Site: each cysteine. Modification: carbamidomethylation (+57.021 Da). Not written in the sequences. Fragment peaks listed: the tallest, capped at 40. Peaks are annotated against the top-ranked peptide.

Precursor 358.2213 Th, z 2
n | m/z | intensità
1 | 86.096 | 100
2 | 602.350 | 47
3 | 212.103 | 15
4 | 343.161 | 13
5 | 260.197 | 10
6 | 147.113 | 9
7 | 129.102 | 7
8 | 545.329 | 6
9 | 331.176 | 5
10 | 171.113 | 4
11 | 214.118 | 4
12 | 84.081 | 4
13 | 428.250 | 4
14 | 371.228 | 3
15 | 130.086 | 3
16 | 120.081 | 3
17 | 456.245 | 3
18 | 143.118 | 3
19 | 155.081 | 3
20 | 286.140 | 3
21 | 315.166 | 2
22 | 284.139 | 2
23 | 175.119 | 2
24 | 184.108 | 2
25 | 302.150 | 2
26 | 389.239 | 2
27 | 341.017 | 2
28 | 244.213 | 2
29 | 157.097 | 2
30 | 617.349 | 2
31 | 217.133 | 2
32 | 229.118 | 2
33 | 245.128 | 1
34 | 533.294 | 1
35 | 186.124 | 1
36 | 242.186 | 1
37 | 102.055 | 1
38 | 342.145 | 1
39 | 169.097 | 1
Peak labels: 84.08: immonium K-NH3; 86.10: immonium L/I; 102.06: immonium E; 129.10: y1-H2O+; 130.09: y1-NH3+; 143.12: a2+; 147.11: y1+; 157.10: internal-GV; 171.11: b2+; 214.12: internal-GGV; 229.12: internal-VE; 242.19: y2-H2O+; 260.20: y2+; 286.14: internal-GVE; 343.16: internal-GGVE; 371.23: y3-H2O+; 389.24: y3+; 428.25: a5+; 456.25: b5+; 545.33: y5+; 602.35: y6+
Proposed sequence: IGGVEIK
Reliability: 0.99
Modified residues: none
Calculated monoisotopic mass: 714.4276 Da
Mass error: +0.6 ppm
Protein's organism: Entamoeba histolytica
Residues whose order the peaks leave open: G3-V4

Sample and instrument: Organism(s): Entamoeba histolytica HM-1:IMSS. Digestion enzyme: trypsin. MS instrument: Orbitrap Fusion Lumos.